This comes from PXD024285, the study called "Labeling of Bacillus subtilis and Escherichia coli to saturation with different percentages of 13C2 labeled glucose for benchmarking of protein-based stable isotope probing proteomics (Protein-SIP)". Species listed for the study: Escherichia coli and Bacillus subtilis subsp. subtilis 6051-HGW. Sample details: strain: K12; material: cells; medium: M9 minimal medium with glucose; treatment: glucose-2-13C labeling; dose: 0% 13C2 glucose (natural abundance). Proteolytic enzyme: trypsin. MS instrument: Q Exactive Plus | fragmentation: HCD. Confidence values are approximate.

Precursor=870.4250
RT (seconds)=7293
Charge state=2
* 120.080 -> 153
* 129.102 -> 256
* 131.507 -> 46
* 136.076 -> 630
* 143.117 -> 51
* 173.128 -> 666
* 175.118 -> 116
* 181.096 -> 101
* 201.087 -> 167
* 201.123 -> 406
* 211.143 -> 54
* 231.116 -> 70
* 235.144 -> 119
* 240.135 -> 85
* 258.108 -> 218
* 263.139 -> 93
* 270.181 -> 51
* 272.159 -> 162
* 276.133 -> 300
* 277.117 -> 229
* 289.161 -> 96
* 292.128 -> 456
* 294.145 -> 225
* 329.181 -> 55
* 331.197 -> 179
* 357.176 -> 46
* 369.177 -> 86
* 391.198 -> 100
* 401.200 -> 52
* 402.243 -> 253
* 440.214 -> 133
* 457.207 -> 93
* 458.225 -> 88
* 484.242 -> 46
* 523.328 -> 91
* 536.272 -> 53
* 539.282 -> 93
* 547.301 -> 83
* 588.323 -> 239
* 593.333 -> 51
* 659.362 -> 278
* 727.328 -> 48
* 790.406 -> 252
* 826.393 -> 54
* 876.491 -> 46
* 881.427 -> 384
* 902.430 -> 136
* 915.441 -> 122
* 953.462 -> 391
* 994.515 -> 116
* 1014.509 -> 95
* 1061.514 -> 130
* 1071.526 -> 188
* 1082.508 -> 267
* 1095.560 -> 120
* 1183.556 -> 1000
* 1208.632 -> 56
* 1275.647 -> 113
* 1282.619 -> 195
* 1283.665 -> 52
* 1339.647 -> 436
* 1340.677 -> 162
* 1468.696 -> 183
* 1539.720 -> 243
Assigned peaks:
ion	m/z
imm Y	136.08
a2	173.13
y1	175.12
AE internal	201.09
b2	201.12
AEG internal	258.11
b3	272.16
y2	289.16
VAEG internal	357.18
b4	401.20
y3	402.24
b5-18	440.21
b5	458.23
b6-18	539.28
y4	588.32
y5	659.36
y6	790.41
y7	953.46
y8	1082.51
y9	1183.56
y10	1282.62
y11	1339.65
y12	1468.70
y13	1539.72
Matches:
1) TVAEGVTEYMAWLNR (high)
Molecular formula: C77H118N20O24S
Theoretical neutral mass: 1738.8349 Da
Share of listed intensity explained: 57%
Bonds covered: 13 of 14
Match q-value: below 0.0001
From protein: ADP-L-glycero-D-manno-heptose-6-epimerase (hldD, P67911)
Protein positions: 294-308
Species: Escherichia coli
Precursor neutral mass: 1738.835 Da